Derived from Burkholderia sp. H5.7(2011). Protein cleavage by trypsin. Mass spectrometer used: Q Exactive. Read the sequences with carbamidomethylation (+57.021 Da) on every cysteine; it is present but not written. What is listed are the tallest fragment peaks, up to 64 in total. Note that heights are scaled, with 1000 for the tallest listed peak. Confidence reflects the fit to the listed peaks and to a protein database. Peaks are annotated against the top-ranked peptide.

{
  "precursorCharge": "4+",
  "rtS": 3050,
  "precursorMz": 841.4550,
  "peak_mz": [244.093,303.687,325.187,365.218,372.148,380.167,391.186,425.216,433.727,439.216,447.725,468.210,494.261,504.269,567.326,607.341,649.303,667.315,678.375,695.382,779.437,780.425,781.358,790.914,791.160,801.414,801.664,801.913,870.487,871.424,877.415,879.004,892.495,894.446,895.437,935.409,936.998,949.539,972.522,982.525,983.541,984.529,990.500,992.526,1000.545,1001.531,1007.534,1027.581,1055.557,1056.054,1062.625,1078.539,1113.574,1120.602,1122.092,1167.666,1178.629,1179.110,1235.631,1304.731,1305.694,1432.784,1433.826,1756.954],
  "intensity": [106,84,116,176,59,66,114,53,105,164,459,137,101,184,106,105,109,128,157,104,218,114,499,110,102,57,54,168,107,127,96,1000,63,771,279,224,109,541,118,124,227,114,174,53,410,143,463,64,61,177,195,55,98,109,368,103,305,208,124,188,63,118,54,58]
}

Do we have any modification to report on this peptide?
No modification to report.

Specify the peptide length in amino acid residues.
32 residues.

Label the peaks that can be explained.
244.093 (int(DQ)), 325.187 (int(PQV)), 365.218 (y3), 380.167 (b4), 391.186 (b8²⁺), 439.216 (b9-NH3²⁺), 447.725 (b9²⁺), 494.261 (y4), 504.269 (b10²⁺), 567.326 (int(PQVKN)), 607.341 (y5), 649.303 (b7-H2O), 667.315 (b7), 678.375 (y6), 695.382 (int(PQVKNQ)), 779.437 (y7), 781.358 (b8), 870.487 (y16-NH3²⁺), 877.415 (b9-NH3), 879.004 (y16²⁺), 894.446 (b9), 949.539 (y9), 990.500 (b10-NH3), 1000.545 (y19²⁺), 1007.534 (b10), 1055.557 (y20-H2O²⁺), 1056.054 (y20-NH3²⁺), 1062.625 (y10), 1078.539 (b21-NH3²⁺), 1113.574 (y21-NH3²⁺), 1120.602 (b11), 1122.092 (y21²⁺), 1178.629 (y22²⁺), 1235.631 (b12), 1304.731 (y12)

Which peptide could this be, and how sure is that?
GNHASTVNLLLDQGADPQVKNQLGITALEFAK
Est. probability: 0.99